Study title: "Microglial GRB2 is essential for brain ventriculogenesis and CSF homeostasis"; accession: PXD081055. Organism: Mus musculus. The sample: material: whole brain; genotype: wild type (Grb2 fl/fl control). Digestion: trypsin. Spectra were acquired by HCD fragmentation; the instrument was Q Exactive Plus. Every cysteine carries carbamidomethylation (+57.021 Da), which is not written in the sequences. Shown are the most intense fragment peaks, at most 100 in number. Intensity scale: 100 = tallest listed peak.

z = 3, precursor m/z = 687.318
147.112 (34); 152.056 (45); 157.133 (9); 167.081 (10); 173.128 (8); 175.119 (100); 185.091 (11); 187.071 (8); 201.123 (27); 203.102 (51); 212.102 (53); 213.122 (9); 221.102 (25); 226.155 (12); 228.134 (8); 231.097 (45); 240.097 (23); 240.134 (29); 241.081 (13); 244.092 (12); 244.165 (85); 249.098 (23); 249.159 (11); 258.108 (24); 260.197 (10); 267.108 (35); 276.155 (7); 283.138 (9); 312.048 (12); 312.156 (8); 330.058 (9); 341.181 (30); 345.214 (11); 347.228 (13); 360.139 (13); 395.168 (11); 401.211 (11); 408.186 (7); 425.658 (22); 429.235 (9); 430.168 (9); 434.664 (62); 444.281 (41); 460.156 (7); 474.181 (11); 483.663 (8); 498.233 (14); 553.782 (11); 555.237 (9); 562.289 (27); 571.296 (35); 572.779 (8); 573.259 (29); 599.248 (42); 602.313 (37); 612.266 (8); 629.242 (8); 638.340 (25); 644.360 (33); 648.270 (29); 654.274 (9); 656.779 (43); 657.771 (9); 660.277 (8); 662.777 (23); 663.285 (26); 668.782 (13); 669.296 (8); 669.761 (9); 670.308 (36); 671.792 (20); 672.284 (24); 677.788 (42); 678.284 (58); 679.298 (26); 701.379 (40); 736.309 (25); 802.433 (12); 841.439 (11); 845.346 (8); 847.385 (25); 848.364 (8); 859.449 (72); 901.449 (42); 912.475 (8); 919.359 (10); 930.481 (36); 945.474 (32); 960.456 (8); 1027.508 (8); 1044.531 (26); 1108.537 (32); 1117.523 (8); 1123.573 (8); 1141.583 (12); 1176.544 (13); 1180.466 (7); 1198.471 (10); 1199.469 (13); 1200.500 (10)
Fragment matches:
- y1, 147.112
- y2, 244.165
- y3, 345.214
- y5, 602.313
- y6, 701.379
- y7, 802.433
- y8, 859.449
- y9, 930.481
- y10, 1044.531
- y11, 1141.583
- y11²⁺, 571.296
- b2, 231.097
- b3, 360.139
- b4, 474.181
- b6, 660.277
- b9, 919.359
- y2-H2O, 226.155
- y4-H2O²⁺, 228.134
- y8-H2O, 841.439
- y9-H2O, 912.475
- y10-NH3, 1027.508
- y11-H2O, 1123.573
- y11-H2O²⁺, 562.289
- b5-H2O, 555.237
- a2, 203.102
- int. PNA, 283.138
Matches:
* TEENVSDGSPNAGTVEQTPK [99%]
Mods: none | Elemental formula: C83H134N24O37 | Calculated mass: 2058.9342 Da | Share of listed intensity explained: 29% | Species: Mus musculus | Neutral mass: 2058.932 Da | Order taken from the database: T1-E2, V5-S6, D7-S9, E16-Q17
Likely interfering peptide: EHYGNAMQPSIK (2+, m/z 687.83): y2 260.197, b2 267.108, y3 347.228, b3 430.168, y4 444.281, y9 945.474, y10 1108.537